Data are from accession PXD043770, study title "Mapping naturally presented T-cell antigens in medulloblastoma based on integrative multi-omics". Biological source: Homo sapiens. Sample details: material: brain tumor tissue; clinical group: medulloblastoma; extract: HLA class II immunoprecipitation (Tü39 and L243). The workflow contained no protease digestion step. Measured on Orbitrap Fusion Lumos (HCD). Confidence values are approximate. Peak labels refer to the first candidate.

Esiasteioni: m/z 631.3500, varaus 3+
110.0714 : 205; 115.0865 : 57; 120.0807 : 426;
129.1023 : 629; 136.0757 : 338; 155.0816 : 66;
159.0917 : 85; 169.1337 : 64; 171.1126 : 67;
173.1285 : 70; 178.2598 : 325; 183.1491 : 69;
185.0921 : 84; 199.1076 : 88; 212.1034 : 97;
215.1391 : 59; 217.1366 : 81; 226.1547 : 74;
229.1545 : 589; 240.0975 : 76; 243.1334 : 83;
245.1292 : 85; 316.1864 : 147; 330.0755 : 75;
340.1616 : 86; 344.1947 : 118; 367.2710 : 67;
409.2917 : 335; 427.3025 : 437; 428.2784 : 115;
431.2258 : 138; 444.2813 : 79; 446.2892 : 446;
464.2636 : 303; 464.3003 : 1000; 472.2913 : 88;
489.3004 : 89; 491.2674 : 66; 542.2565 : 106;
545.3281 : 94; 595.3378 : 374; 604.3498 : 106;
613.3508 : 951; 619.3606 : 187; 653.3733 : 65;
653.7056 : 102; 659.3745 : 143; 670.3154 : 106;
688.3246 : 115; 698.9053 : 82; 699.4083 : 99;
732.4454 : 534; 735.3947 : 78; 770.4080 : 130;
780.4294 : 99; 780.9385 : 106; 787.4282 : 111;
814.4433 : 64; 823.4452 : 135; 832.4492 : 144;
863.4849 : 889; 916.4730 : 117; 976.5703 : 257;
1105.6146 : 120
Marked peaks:
229.1545  y2 +PL
316.1864  y3 +S
444.2813  y4 +K
545.3281  y5 +T
659.3745  y6 +N
787.4282  y7 +Q
916.4730  y8 +E
226.1547  b2 +KP
472.2913  b4 +FV
619.3606  b5 +F
732.4454  b6 +L
863.4849  b7 +M
976.5703  b8 +I
1105.6146  b9 +E
832.4492  b14++
770.4080  y7-NH3
823.4452  b14-H2O++
344.1947  int(PFV)
431.2258  int(NTKS)
491.2674  int(PFVF)
604.3498  int(PFVFL)
735.3947  int(PFVFLM)
120.0807  F immonium
Peptide: KPFVFLMIEQNTKSPL
Assignment confidence: high, 99%
Elemental formula: C89H142N20O23S
Monoisotopic mass: 1891.0277 Da
Intensity explained: 38%
Backbone bonds with an ion: 12 of 15
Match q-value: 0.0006
Neutral mass: 1891.028 Da
Stretches of unproven order: K1-P2, F3-V4, P15-L16